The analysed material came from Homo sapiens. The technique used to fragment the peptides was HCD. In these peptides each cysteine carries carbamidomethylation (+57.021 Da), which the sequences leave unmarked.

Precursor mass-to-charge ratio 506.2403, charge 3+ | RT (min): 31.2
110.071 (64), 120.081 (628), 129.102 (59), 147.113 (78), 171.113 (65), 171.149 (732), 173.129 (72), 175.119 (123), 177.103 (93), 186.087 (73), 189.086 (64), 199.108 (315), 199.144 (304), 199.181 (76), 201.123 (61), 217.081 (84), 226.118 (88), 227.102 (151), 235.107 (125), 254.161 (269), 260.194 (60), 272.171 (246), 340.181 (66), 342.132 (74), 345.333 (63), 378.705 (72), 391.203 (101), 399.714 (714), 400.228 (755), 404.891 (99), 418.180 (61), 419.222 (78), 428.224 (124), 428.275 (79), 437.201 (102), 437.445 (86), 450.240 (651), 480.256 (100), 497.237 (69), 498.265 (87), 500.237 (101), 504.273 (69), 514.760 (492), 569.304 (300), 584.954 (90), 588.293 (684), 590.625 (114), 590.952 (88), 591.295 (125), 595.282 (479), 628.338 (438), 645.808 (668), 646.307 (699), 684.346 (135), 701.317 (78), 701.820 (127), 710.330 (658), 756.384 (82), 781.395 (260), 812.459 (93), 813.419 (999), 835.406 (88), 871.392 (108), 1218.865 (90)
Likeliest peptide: PEDFETPSGERPR
Estimated confidence: high
Alternatives: none close
Modifications: none; Elemental formula: C64H97N19O24; Monoisotopic mass: 1515.6954 Da; Matched intensity: 51%; Protein match: General transcription factor 3C polypeptide 2 (GTF3C2, Q8WUA4); Neutral mass: 1515.699 Da
Labelled peaks:
  175.119 y1
  272.171 y2
  428.275 y3
  399.714 y7²⁺
  450.240 y8²⁺
  514.760 y9²⁺
  588.293 y10²⁺
  645.808 y11²⁺
  710.330 y12²⁺
  227.102 b2
  342.132 b3
  254.161 y2-H2O
  684.346 y6-NH3
  781.395 y7-NH3
  391.203 y7-NH3²⁺
  701.317 y12-H2O²⁺
  701.820 y12-NH3²⁺
  199.108 a2
  500.237 parent-H2O³⁺
  120.081 immonium F
  646.307 y11²⁺ iso1